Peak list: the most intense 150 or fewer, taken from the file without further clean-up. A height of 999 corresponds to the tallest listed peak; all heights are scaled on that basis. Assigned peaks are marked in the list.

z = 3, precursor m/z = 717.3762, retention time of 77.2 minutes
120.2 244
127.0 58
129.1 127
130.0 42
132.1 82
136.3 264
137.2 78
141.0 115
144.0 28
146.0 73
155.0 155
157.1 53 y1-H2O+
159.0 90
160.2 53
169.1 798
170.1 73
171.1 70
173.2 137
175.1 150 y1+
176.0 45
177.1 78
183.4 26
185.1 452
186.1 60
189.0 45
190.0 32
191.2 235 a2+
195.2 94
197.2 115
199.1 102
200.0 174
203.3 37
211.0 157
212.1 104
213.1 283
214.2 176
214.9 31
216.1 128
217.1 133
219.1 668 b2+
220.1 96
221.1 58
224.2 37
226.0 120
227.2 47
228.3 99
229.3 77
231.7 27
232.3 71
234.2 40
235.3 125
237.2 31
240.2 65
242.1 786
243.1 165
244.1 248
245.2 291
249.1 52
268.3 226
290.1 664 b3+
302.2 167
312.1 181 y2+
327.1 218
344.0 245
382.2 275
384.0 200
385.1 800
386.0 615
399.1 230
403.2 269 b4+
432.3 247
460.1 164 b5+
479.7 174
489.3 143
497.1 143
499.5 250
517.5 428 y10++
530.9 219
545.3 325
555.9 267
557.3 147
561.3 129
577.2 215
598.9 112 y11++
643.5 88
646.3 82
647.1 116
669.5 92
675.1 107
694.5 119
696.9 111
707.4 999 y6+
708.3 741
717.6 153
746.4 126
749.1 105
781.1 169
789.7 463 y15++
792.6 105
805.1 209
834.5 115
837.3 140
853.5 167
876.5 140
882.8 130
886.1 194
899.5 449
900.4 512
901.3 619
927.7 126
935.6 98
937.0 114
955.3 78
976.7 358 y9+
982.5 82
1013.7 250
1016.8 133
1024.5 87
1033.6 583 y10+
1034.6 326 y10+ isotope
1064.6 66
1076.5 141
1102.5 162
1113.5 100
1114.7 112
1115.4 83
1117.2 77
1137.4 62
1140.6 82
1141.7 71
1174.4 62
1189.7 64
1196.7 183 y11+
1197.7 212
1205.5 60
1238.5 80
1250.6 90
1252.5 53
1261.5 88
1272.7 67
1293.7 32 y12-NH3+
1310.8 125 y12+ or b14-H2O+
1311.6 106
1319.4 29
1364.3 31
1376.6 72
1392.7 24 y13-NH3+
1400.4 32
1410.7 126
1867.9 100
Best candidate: FAALGIPAVNYGPGDPNLAHR
Match confidence: high
Modified residues: none | Calculated monoisotopic mass: 2149.1069 Da | Explained intensity: 23% | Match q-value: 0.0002 | Protein: Succinyl-diaminopimelate desuccinylase (dapE, A0R2G4) | Protein's organism: Mycolicibacterium smegmatis | Precursor neutral mass: 2149.107 Da | Stretches of unproven order: F1-A2, P7-N10, P13-D15, P16-A19

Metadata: Source organism: Mycolicibacterium smegmatis. Digestion was done with trypsin. Recorded on Orbitrap Fusion. MS2 resolution: low (0.5 m/z tolerance).